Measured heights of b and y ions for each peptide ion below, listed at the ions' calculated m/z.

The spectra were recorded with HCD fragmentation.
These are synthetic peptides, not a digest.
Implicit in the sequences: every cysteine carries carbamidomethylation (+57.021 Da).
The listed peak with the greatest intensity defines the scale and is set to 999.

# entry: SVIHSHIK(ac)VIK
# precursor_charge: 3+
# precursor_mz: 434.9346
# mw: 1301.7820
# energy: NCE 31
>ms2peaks
147.113  370 y_1, 187.108  400 b_2, 260.197  250 y_2, 321.731  40 y_5^2+, 331.174  10 b_6^2+
359.265  110 y_3, 390.261  50 y_6^2+, 433.777  210 y_7^2+, 437.251  40 b_4, 472.769  320 b_8^2+
502.306  999 y_8^2+, 522.303  50 b_9^2+, 524.283  30 b_5, 529.371  320 y_4, 558.848  480 y_9^2+
642.455  250 y_5, 661.342  80 b_6, 774.426  60 b_7, 779.514  280 y_6, 866.546  669 y_7
944.531  40 b_8, 1003.605  30 y_8, 1043.600  30 b_9

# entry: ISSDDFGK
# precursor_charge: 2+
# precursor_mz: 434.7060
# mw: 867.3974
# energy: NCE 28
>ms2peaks
147.113  20 y_1, 201.123  150 b_2, 204.134  80 y_2, 351.203  130 y_3, 466.230  70 y_4
581.257  50 y_5, 668.289  500 y_6, 755.321  999 y_7

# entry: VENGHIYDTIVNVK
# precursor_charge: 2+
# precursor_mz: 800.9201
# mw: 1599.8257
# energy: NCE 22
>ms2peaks
147.113  450 y_1, 229.118  80 b_2, 246.181  80 y_2, 360.224  180 y_3, 400.183  30 b_4
459.293  100 y_4, 537.242  280 b_5, 571.777  70 b_10^2+, 572.377  30 y_5, 601.332  130 y_10^2+
621.312  999 b_11^2+, 629.843  100 y_11^2+, 650.326  380 b_6, 673.424  210 y_6, 678.333  430 b_12^2+
686.865  739 y_12^2+, 727.867  150 b_13^2+, 751.386  90 y_13^2+, 788.451  130 y_7, 813.389  70 b_7
928.416  170 b_8, 951.515  420 y_8, 1029.464  50 b_9, 1064.599  230 y_9, 1142.548  120 b_10
1201.658  60 y_10, 1241.616  170 b_11, 1258.679  30 y_11, 1355.659  90 b_12, 1372.722  40 y_12

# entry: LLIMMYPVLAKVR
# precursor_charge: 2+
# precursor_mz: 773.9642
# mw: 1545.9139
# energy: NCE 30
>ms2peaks
175.119  90 y_1, 227.175  599 b_2, 274.187  20 y_2, 340.259  350 b_3, 391.766  70 y_7^2+
402.282  30 y_3, 471.300  130 b_4, 473.298  90 y_8^2+, 538.818  50 y_9^2+, 586.404  40 y_5
602.340  60 b_5, 604.338  120 y_10^2+, 660.880  140 y_11^2+, 685.472  40 y_6, 717.422  30 y_12^2+
782.525  999 y_7, 945.588  519 y_8, 1076.629  420 y_9, 1207.669  430 y_10, 1320.753  160 y_11

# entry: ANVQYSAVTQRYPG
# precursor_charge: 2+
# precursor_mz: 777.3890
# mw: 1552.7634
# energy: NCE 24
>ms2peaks
173.092  749 y_2, 186.087  599 b_2, 285.156  450 b_3, 336.155  200 y_3, 413.214  340 b_4
492.257  280 y_4, 571.285  30 y_10^2+, 576.278  290 b_5, 609.815  390 b_11^2+, 620.315  230 y_5
635.315  130 y_11^2+, 663.310  100 b_6, 684.849  90 y_12^2+, 691.347  300 b_12^2+, 721.363  979 y_6
734.347  120 b_7, 739.873  70 b_13^2+, 820.431  450 y_7, 833.415  180 b_8, 891.468  380 y_8
934.463  60 b_9, 978.500  999 y_9, 1062.521  20 b_10, 1141.564  859 y_10, 1218.623  160 b_11
1269.622  360 y_11, 1368.691  40 y_12, 1381.686  450 b_12

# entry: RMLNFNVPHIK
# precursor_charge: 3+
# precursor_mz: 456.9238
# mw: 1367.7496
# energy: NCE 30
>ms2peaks
147.113  90 y_1, 201.120  30 b_3^2+, 247.658  100 y_4^2+, 258.142  10 b_4^2+, 260.197  120 y_2
288.149  160 b_2, 331.676  20 b_5^2+, 388.697  20 b_6^2+, 397.256  190 y_3, 401.233  300 b_3
438.231  30 b_7^2+, 494.309  999 y_4, 515.276  969 b_4, 555.287  20 b_9^2+, 593.377  170 y_5
662.344  360 b_5, 707.420  160 y_6, 776.387  500 b_6, 854.488  40 y_7, 875.456  70 b_7